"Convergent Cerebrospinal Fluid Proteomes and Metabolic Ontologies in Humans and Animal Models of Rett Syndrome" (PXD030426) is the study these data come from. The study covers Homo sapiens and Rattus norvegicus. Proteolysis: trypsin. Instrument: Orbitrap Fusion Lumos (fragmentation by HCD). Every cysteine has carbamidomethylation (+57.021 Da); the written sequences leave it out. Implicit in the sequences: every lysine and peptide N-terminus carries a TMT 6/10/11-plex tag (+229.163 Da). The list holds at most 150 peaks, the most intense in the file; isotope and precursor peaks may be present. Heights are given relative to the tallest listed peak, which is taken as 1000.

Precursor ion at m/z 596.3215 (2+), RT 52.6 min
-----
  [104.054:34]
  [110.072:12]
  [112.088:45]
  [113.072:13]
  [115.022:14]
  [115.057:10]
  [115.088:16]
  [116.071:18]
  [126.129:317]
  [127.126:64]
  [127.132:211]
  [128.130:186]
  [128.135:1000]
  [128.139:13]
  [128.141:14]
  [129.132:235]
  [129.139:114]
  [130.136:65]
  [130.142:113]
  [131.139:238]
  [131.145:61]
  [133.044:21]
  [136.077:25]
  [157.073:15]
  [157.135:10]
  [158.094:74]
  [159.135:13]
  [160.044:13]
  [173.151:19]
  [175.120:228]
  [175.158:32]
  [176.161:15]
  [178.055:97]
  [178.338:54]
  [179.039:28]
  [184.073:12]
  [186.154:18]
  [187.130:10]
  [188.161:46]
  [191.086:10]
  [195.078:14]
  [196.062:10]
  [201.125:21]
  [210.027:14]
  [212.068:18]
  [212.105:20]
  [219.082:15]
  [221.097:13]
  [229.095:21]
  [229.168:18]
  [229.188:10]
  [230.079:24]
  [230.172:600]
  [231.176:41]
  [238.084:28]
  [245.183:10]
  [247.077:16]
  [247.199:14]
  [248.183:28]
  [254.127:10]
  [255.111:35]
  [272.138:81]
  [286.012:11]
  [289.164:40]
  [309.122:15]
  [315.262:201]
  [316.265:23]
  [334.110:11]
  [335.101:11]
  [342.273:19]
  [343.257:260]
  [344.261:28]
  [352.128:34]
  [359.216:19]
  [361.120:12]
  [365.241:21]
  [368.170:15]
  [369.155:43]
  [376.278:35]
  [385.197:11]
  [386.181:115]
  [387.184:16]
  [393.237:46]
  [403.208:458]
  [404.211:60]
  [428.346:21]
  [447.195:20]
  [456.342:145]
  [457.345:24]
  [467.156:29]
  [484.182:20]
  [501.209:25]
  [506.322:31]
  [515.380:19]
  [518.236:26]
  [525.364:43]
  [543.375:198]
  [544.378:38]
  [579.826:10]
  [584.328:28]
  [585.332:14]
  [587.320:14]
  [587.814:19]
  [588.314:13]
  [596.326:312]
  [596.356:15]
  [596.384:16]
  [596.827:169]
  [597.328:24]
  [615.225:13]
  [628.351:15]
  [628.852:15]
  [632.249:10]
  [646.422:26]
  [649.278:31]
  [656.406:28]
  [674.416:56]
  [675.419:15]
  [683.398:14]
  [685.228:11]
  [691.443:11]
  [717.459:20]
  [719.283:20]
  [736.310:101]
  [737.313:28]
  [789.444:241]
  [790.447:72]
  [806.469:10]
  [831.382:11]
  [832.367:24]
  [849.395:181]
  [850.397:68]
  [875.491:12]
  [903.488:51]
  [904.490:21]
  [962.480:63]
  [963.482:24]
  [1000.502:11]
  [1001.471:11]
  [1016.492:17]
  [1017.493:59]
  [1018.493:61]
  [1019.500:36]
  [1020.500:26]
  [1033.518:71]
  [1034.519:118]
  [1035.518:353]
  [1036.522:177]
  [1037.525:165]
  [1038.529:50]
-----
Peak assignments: 128.135 reporter, 230.172 whole tag, 403.208 y3, 126.129 reporter, 596.326 precursor^2, 343.257 b1, 789.444 b5, 131.139 reporter, 129.132 reporter, 175.120 y1, 127.132 reporter, 315.262 a1, 543.375 b3, 128.130 reporter, 849.395 y7, 596.827 precursor^2+i, 456.342 b2, 386.181 y3-NH3, 129.139 reporter, 130.142 reporter, 736.310 y6, 272.138 y2-NH3, 158.094 y1-NH3, 790.447 b5+i, 850.397 y7+i, 130.136 reporter, 127.126 reporter, 131.145 reporter, 404.211 y3+i, 674.416 b4, 903.488 b6, 112.088 imm R-NH3, 525.364 b3-H2O, 231.176 whole tag+i, 289.164 y2, 544.378 b3+i, 104.054 imm M, 649.278 y5, 656.406 b4-H2O, 737.313 y6+i, 344.261 b1+i, 646.422 a4, 518.236 y4, 501.209 y4-NH3, 832.367 y7-NH3, 597.328 precursor^2+2i, 457.345 b2+i, 230.079 int DN, 316.265 a1+i, 904.490 b6+i, 201.125 int LS, 428.346 a2, 229.095 int NN, 719.283 y6-NH3, 447.195 int LSMD, 587.814 precursor-NH3^2, 515.380 a3, 387.184 y3-NH3+i, 247.077 int MD, 675.419 b4+i, 219.082 int SM, 587.320 precursor-H2O^2, 128.141 reporter, 128.139 reporter, 588.314 precursor-NH3^2+i, 361.120 int MDN, 875.491 a6, 385.197 y3-H2O, 831.382 y7-H2O, 1000.502 b7-NH3, 334.110 int SMD, 632.249 y5-NH3, 191.086 int SM-CO
First choice: ILSMDNNR
Confidence: 0.99
Formula: C46[13C]4H87N14[15N]O16S; Error: +0.3 ppm; Explained intensity: 74%; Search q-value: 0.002; Neutral mass: 1190.628 Da; Termini: one end was not made by the enzyme